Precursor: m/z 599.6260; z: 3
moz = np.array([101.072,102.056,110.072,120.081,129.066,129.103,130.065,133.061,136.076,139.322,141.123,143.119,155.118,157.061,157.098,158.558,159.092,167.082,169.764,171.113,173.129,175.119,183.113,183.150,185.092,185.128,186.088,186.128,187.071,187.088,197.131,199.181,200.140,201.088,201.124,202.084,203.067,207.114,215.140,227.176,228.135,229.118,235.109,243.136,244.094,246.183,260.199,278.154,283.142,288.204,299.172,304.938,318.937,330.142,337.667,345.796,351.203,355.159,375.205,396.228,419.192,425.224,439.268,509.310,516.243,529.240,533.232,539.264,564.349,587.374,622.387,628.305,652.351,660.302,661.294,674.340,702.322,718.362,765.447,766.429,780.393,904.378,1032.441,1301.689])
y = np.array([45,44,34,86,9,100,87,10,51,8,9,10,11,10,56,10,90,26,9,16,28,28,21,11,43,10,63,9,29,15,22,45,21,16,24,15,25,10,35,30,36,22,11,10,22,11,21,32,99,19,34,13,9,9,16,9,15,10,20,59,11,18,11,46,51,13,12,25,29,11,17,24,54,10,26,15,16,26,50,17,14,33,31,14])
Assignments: 278.154 -> y2 +MK; 425.224 -> y3 +F; 539.264 -> y4 +N; 652.351 -> y5 +L; 516.243 -> b4; 702.322 -> b5 +W; 904.378 -> b7 +SD; 1032.441 -> b8 +Q; 129.103 -> y1-H2O; 375.205 -> int(LNF); 101.072 -> immonium Q; 102.056 -> immonium E; 120.081 -> immonium F; 159.092 -> immonium W
Proposed peptide: REETWSDQILNFMK, 0.99
Chemical formula: C79H121N21O25S
Intensity explained: 28%
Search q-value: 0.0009
Taxon: Bacillus subtilis
Measured neutral mass: 1795.856 Da

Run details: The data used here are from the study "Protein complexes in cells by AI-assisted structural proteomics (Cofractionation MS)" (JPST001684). The material is from Bacillus subtilis subsp. subtilis str. 168. Conditions of this sample: strain: 168. Proteins were subjected to digestion with trypsin. Analysis was carried out on Q Exactive.